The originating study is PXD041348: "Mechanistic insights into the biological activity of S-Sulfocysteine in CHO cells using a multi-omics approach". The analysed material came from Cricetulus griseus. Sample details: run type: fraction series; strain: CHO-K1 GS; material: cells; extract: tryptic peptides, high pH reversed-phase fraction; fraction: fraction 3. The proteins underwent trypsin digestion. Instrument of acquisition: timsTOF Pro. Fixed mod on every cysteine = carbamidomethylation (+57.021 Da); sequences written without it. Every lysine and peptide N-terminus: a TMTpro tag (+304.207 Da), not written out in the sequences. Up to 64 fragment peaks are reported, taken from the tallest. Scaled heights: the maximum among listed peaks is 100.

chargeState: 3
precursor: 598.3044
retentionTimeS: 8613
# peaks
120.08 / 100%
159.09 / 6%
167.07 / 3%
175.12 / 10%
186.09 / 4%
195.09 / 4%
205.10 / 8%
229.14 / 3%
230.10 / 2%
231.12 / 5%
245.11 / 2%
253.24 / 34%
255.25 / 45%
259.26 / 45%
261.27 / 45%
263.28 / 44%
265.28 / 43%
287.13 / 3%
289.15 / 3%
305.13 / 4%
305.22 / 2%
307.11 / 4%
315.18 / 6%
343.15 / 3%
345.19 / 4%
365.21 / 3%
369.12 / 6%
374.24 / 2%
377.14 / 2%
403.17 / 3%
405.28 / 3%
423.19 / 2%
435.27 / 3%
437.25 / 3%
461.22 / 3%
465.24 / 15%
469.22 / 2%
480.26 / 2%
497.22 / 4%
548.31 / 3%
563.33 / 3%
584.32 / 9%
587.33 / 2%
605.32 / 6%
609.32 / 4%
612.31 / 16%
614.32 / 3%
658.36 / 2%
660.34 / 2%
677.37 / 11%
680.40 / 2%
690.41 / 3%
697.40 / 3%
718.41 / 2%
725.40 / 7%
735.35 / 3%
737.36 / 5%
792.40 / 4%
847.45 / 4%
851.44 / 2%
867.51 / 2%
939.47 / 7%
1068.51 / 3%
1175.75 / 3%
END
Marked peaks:
| m/z | ion |
|---|---|
| 120.08 | imm. F |
| 175.12 | y1 |
| 305.22 | intact tag |
| 377.14 | FDN internal |
| 437.25 | a1 |
| 465.24 | b1 |
| 563.33 | y4 |
| 584.32 | a2 |
| 612.31 | b2 |
| 660.34 | y5-NH3 |
| 677.37 | y5 |
| 697.40 | a3 |
| 725.40 | b3 |
| 792.40 | y6 |
| 939.47 | y7 |
| 1068.51 | y8 |
Rank 1: CFIEFDNFIQR
Confidence: confident, 99%
Alternatives: none
Calculated mass: 1791.8939 Da
Mass error: -1.4 ppm
Matched intensity: 33%
Backbone bonds with an ion: 8 of 10
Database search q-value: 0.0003